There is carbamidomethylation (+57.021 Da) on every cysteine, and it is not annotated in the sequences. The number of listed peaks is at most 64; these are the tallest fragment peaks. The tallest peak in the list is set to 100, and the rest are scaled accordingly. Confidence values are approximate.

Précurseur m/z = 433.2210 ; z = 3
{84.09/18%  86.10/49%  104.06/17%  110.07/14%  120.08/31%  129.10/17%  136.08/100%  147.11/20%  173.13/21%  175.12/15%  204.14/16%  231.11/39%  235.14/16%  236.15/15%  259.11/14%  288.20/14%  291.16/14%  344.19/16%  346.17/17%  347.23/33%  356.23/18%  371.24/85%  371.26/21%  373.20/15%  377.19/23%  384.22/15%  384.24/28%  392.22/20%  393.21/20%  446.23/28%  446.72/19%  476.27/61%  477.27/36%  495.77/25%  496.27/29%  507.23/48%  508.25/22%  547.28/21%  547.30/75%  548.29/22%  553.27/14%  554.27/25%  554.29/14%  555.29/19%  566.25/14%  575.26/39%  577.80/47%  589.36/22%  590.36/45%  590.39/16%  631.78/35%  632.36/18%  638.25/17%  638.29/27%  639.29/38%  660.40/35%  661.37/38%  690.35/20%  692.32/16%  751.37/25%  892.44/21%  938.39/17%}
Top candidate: RNIYLMDTSGK (99%)
Mods: none | Elemental formula: C55H92N16O18S | Monoisotopic mass: 1296.6496 Da | Precursor error: -6.5 ppm | Explained intensity: 28% | Bond coverage: 9 of 10 | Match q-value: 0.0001 | Neutral mass: 1296.641 Da | Stretches of unproven order: R1-N2
Ions assigned: 136.08 [b2 2+] | 547.30 [b4] | 86.10 [Imm-L/I] | 507.23 [y5] | 384.24 [b3] | 638.29 [y6] | 751.37 [y7] | 392.22 [y4] | 147.11 [y1] | 356.23 [a3] | 104.06 [Imm-M] | 129.10 [y1-H2O] | 204.14 [y2] | 291.16 [y3]

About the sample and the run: The sample was obtained from Homo sapiens. Sample details: material: induced pluripotent stem cells; strain: 32R1-P32. Proteolysis was carried out with trypsin. Spectra were acquired on TripleTOF 5600.